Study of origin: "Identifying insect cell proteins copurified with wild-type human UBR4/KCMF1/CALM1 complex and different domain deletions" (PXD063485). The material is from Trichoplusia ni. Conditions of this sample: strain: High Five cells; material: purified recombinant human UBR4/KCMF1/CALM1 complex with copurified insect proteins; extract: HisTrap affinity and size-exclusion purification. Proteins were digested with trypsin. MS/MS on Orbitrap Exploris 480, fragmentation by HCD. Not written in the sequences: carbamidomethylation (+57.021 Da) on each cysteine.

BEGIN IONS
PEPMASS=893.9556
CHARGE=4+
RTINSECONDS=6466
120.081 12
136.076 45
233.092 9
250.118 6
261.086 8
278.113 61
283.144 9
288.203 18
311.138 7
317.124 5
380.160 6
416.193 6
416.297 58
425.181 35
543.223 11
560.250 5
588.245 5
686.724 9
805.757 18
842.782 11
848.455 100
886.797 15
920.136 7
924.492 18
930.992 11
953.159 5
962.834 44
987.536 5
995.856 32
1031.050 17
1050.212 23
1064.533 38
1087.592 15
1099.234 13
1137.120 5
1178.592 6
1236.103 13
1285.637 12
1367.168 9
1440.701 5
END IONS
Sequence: YNFYVDLDPSWDCQTRINVLTTRLADLRK
Estimated probability: 90%
PTMs: only the fixed ones; Molecular formula: C159H246N44O48S; Calculated monoisotopic mass: 3571.7882 Da; Share of listed intensity explained: 68%; Backbone bonds with an ion: 9 of 28; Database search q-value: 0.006; Protein: AT-rich interactive domain-containing protein 4A isoform X2 (LOC113504862, A0A7E5WQX1); Order taken from the database: Y1-N2, P9-D12, C13-D26, L27-K29
Assigned peaks: y21+++ (848.455); b2 (278.113); y3 (416.297); Y immonium (136.076); y24+++ (962.834); b3 (425.181); y25+++ (995.856); y26+++ (1050.212); y23+++ (924.492); y22+++ (886.797); y27+++ (1099.234); F immonium (120.081); int(FY-CO) (283.144); y17+++ (686.724); b2-NH3 (261.086); int(FY) (311.138); a2 (250.118); a4 (560.250); b4 (588.245)